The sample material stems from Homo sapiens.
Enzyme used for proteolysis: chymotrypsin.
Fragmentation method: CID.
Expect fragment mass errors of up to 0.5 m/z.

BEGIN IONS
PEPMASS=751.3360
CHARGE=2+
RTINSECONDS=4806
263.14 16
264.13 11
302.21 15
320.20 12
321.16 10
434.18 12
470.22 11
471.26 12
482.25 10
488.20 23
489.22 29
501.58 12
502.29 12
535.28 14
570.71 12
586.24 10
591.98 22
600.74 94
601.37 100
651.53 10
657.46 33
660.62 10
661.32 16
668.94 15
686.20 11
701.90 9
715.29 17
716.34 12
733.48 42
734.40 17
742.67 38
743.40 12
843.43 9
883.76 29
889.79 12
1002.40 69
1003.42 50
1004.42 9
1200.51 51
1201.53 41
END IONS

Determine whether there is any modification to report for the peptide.
No, none to report.

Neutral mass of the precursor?
The value is 1500.657 Da, the product of (m/z − 1.00728) and 2.

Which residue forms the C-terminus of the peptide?
Tyrosine, i.e. Y.

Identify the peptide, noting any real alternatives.
MGLPTPEDNLDHY
How sure: 0.99

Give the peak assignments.
302.21 = b3, 434.18 = y3, 482.25 = b5-18, 600.74 = y10^2, 657.46 = y11^2, 661.32 = y5, 742.67 = precursor-18^2, 1002.40 = y8, 1003.42 = y8 M+1, 1200.51 = y10, 1201.53 = y10 M+1

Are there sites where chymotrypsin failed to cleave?
The missed-cleavage count is 1, with no cut after L10.

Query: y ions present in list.
y3, y5, y8, y10 and y11.

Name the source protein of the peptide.
Dipeptidyl peptidase 4 (DPP4, P27487), residues 671 to 683.